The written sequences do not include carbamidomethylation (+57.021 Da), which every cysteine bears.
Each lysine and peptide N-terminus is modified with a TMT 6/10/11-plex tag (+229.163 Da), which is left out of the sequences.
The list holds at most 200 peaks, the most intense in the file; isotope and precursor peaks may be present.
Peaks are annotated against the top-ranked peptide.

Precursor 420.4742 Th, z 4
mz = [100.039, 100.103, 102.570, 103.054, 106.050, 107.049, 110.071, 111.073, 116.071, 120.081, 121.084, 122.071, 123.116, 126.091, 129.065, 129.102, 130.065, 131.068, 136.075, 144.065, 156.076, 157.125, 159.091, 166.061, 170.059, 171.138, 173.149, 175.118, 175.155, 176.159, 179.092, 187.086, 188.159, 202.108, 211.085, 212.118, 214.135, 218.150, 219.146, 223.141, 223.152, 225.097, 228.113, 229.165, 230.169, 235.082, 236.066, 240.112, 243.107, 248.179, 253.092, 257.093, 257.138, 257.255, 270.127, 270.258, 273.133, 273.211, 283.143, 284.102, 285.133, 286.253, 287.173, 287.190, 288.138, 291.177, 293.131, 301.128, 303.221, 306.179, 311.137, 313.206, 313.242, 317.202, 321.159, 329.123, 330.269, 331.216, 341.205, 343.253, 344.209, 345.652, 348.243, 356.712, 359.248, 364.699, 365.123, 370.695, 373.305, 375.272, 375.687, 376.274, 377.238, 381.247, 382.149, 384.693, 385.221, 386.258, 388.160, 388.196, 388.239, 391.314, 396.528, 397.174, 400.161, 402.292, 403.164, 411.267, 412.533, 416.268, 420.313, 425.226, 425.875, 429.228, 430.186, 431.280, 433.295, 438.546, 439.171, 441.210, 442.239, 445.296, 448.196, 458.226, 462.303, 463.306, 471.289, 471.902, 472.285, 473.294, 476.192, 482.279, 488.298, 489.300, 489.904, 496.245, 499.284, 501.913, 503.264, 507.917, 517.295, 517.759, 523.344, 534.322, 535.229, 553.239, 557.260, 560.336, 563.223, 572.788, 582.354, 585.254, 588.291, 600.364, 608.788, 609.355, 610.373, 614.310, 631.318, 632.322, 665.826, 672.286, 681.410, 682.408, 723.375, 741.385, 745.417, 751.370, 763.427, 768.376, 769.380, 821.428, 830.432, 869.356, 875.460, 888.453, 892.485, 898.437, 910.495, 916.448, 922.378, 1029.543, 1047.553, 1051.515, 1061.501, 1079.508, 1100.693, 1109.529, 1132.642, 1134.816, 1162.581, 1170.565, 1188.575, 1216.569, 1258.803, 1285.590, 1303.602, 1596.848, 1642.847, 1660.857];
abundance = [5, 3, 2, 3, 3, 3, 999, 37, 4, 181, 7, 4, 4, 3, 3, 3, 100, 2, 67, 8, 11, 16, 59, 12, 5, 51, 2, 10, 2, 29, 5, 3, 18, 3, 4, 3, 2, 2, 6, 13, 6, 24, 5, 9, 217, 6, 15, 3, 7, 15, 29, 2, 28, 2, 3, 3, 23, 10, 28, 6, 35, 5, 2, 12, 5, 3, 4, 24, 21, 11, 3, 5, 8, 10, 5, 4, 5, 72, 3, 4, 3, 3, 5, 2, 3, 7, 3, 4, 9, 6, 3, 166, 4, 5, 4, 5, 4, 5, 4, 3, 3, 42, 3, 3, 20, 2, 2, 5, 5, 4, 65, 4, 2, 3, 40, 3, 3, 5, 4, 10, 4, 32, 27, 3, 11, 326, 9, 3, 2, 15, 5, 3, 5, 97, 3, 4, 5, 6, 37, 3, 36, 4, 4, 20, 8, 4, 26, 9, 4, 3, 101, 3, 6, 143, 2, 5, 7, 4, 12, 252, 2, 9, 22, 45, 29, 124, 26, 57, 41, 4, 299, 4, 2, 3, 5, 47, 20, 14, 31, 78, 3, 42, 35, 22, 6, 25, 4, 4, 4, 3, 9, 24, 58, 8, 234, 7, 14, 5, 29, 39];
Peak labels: 376.27: y1 +K; 463.31: y2 +S; 600.36: y3 +H; 763.43: y4 +Y; 910.50: y5 +F; 1047.55: y6 +H; 1162.58: y7 +D; 388.20: y7 3+; 331.22: b1 +T; 517.30: b2 +W; 632.32: b3 +D; 769.38: b4 +H; 916.45: b5 +F; 1079.51: b6 +Y; 1216.57: b7 +H; 608.79: b7 2+; 1303.60: b8 +S; 359.25: y1-NH3; 445.30: y2-H2O; 223.15: y2-H2O 2+; 582.35: y3-H2O; 745.42: y4-H2O; 892.49: y5-H2O; 1029.54: y6-H2O; 572.79: y7-H2O 2+; 665.83: y8-H2O 2+; 499.28: b2-H2O; 614.31: b3-H2O; 751.37: b4-H2O; 898.44: b5-H2O; 1061.50: b6-H2O; 1285.59: b8-H2O; 303.22: a1; 489.30: a2; 741.39: a4; 888.45: a5; 1051.52: a6; 1188.58: a7; 225.10: int HS; 253.09: int DH; 257.14: int HF-CO; 273.13: int YH-CO; 283.14: int FY-CO; 285.13: int HF; 301.13: int YH; 311.14: int FY; 388.16: int YHS; 400.16: int DHF; 439.17: int WDH; 448.20: int HFY; 535.23: int FYHS; 563.22: int DHFY; 585.25: int HFYH; 110.07: imm. H; 120.08: imm. F; 136.08: imm. Y; 159.09: imm. W; 230.17: intact tag; 111.07: imm. H 13C; 121.08: imm. F 13C
Rank 1: TWDHFYHSK
Estimated probability: 99%
Mods: only the fixed ones | Formula: C74[13C]8H113N17[15N]2O19 | Monoisotopic mass: 1677.8669 Da | Share of listed intensity explained: 73% | Bonds covered: 8 of 8 | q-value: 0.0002 | From protein: O-methyltransferase domain-containing protein (NEMVEDRAFT_v1g164601, A7RZQ4) | Position in protein: 138-146 | Species: Nematostella vectensis | Measured neutral mass: 1677.868 Da | Order not shown by the fragments: none

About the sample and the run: The sample was obtained from Nematostella vectensis. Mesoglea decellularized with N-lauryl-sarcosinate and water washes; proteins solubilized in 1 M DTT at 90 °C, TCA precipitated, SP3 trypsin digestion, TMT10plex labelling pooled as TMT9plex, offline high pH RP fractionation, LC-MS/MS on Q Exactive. Sample details: material: decellularized mesoglea (extracellular matrix). Protein digestion was performed with trypsin. The instrument used was Q Exactive.